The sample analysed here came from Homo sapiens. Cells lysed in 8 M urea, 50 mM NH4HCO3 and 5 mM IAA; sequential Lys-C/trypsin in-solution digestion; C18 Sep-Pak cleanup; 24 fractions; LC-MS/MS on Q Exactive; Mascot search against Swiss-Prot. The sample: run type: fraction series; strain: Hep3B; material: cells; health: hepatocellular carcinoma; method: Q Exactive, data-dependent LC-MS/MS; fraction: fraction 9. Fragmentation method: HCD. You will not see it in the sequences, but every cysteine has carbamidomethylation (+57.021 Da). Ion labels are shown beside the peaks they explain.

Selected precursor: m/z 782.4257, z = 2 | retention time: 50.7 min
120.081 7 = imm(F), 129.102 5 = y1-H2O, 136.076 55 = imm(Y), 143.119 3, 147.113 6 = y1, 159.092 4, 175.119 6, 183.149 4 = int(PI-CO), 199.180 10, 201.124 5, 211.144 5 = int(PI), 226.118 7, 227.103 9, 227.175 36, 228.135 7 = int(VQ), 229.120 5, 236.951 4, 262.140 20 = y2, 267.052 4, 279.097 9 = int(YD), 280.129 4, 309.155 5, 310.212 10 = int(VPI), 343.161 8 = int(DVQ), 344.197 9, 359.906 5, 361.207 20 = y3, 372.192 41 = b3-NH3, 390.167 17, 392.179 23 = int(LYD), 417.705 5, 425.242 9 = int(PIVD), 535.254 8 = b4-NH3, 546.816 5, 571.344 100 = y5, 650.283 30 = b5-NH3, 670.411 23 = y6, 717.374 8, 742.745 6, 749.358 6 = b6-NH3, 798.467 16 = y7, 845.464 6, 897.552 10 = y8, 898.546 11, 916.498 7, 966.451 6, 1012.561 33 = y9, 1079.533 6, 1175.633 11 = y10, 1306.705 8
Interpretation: QFLYDVQVPIVDK
Confidence: confident, 99%
Mods: none; Elemental formula: C74H114N16O21; Calculated monoisotopic mass: 1562.8344 Da; Share of listed intensity explained: 70%; Protein match: Monofunctional C1-tetrahydrofolate synthase, mitochondrial (MTHFD1L, Q6UB35); Order taken from the database: Q1-L3, P9-I10